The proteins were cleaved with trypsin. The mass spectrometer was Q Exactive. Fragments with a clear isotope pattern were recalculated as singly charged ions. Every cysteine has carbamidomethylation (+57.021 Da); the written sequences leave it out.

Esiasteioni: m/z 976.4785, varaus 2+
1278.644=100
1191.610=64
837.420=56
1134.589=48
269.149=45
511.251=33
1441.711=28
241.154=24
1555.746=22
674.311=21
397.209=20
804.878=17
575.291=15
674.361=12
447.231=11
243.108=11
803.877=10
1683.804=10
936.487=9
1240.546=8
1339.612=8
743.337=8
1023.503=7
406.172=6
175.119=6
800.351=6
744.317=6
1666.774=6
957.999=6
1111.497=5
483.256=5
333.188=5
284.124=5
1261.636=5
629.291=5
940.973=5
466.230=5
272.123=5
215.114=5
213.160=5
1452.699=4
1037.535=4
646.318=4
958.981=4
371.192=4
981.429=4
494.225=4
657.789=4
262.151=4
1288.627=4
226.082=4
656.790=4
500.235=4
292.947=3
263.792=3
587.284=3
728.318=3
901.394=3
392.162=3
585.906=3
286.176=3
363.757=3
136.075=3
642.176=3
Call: [Delta:H(2)C(2)]-IEQNYSGPTVYVQNASR
Match confidence: moderate, 80%
Other possibilities: -
Neutral mass: 1950.942 Da
Peak labels: Y immonium = 136.075 | y1 = 175.119 | int(QN-28) = 215.114 | a2 = 241.154 | int(QN) = 243.108 | y2 = 262.151 | b2 = 269.149 | y3 = 333.188 | b3 = 397.209 | int(QNY) = 406.172 | y4 = 447.231 | a4 = 483.256 | b4-17 = 494.225 | b4 = 511.251 | y5 = 575.291 | a5 = 646.318 | b5 = 674.311 | y6 = 674.361 | b6-18 = 743.337 | b6-17 = 744.317 | b7-18 = 800.351 | y7 = 837.420 | y8 = 936.487 | y9 = 1037.535 | y10 = 1134.589 | y11 = 1191.610 | y12 = 1278.644 | y13 = 1441.711 | y14 = 1555.746 | y15-17 = 1666.774 | y15 = 1683.804